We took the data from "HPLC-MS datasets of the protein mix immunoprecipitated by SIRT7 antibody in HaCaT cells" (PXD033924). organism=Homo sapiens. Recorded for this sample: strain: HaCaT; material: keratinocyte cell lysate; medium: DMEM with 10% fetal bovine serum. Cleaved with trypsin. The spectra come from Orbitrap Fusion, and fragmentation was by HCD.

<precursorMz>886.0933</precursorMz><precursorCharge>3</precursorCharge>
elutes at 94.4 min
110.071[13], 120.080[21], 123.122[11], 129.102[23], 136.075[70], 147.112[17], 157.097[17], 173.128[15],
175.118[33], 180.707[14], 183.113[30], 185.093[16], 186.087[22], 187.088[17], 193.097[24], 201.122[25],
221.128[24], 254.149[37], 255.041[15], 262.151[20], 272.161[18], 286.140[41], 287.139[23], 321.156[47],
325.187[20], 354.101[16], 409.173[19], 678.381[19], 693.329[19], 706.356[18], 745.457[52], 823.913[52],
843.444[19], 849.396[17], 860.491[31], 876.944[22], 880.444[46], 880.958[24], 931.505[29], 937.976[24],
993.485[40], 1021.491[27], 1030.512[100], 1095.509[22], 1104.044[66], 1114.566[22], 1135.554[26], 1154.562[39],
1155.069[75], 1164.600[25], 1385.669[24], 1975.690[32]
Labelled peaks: 175.118 [y(1)], 262.151 [y(2)], 745.457 [y(7)], 860.491 [y(8)], 931.505 [y(9)], 823.913 [y(15)^2+], 880.444 [y(16)^2+], 937.976 [y(17)^2+], 1030.512 [y(19)^2+], 1104.044 [y(20)^2+], 1154.562 [y(21)^2+], 186.087 [b(3)], 843.444 [y(8)-17], 1164.600 [y(11)-18], 993.485 [y(18)-17^2+], 1021.491 [y(19)-18^2+], 1095.509 [y(20)-17^2+], 173.128 [internal IS-28], 183.113 [internal IS-18], 201.122 [internal IS], 254.149 [internal GLT-18], 272.161 [internal GLT], 286.140 [internal N[+0.9840]GL], 110.071 [immonium H], 120.080 [immonium F], 136.075 [immonium Y], 1155.069 [y(21)^2+ M+1]
Sequence: GAGYTFGQDISETFNHAN[+0.9840]GLTLVSR
Estimated probability: 99%
Alternatives: none
Theoretical neutral mass: 2655.2565 Da | Intensity explained: 65% | Neutral mass: 2655.258 Da | Order not fixed by the main ion series: G1-G3, G7-Q8, S11-H16, G19-V23